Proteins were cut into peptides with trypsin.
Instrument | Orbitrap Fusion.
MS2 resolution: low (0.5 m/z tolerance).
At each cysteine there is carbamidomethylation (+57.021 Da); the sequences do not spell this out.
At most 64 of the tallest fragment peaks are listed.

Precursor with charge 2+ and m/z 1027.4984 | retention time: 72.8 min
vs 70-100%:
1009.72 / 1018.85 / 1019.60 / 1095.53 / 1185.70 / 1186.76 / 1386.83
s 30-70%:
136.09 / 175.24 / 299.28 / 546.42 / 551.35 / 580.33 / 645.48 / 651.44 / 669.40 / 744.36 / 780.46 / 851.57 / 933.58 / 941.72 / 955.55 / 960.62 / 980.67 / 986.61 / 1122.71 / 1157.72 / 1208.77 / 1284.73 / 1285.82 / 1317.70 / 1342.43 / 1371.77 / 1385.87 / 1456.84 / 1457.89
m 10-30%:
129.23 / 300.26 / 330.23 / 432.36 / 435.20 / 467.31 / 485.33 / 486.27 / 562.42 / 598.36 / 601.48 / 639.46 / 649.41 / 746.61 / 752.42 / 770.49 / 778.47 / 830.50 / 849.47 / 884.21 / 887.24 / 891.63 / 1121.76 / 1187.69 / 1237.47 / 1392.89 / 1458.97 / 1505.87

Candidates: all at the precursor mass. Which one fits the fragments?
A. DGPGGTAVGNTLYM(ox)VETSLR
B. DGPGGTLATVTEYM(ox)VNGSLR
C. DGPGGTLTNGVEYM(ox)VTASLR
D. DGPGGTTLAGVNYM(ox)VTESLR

B, namely DGPGGTLATVTEYM(ox)VNGSLR. The matched b and y ions number 5 for A, 14 for B, 5 for C and 6 for D.

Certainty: very high, 99%
Assigned peaks:
immonium Y: 136.09
y1: 175.24
a4: 299.28
y4: 432.36
b6-H2O: 467.31
b6: 485.33
y5: 546.42
b7-H2O: 580.33
b7: 598.36
y6: 645.48
b8-H2O: 651.44
b8: 669.40
b9-H2O: 752.42
b9: 770.49
b10-H2O: 851.57
y17-H2O 2+: 884.21
y18 2+: 941.72
y8: 955.55
prec-H2O 2+: 1018.85
y10: 1185.70
y10 isotope: 1186.76
y11: 1284.73
y12: 1385.87
y13: 1456.84
y13 isotope: 1457.89